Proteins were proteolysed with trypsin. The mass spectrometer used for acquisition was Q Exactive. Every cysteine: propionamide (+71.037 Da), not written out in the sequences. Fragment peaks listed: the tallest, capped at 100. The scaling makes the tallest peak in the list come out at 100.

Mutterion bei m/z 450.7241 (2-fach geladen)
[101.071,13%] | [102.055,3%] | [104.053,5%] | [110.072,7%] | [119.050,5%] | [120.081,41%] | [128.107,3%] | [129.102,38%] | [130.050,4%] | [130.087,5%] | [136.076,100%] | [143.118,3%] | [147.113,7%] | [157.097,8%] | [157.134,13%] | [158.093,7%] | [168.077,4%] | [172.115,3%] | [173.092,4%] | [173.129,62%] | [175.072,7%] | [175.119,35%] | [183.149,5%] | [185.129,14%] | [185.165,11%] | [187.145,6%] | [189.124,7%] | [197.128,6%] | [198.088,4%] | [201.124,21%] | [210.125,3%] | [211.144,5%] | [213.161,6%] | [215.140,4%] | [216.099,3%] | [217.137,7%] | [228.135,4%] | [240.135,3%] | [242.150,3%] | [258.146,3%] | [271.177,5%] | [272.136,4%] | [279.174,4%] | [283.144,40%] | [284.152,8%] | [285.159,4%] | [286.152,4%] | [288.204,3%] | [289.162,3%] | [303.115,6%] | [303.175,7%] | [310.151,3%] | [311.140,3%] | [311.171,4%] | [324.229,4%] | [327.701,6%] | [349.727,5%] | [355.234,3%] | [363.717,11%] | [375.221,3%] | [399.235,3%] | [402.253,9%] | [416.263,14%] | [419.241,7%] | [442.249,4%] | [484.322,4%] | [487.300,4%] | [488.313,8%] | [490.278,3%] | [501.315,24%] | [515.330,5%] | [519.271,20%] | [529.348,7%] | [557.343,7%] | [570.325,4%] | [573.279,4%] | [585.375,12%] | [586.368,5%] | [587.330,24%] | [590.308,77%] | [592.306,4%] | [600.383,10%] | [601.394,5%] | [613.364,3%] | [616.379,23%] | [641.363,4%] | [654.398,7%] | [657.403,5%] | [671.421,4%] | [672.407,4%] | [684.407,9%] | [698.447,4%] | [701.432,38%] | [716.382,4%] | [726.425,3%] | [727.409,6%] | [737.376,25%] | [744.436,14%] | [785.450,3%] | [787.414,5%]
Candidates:
1) YFAGCLR (0.90)
PTMs: only the fixed ones
Monoisotopic mass: 899.4324 Da
Bonds covered: 5 of 6
Peak identities: imm. F (120.081), imm. Y (136.076), y1-NH3 (158.093), y1 (175.119), y2-NH3 (271.177), a2 (283.144), y2 (288.204), int(AGC) (303.115), b2 (311.140), y4 (519.271), y5-NH3 (573.279), y5 (590.308), y6 (737.376)
Further peaks fit a co-eluting peptide: GVQSILQR, 2+, precursor 450.77. Ions: b2 (157.097), y2 (303.175), y3 (416.263), y4 (529.348), y5 (616.379), y6 (744.436)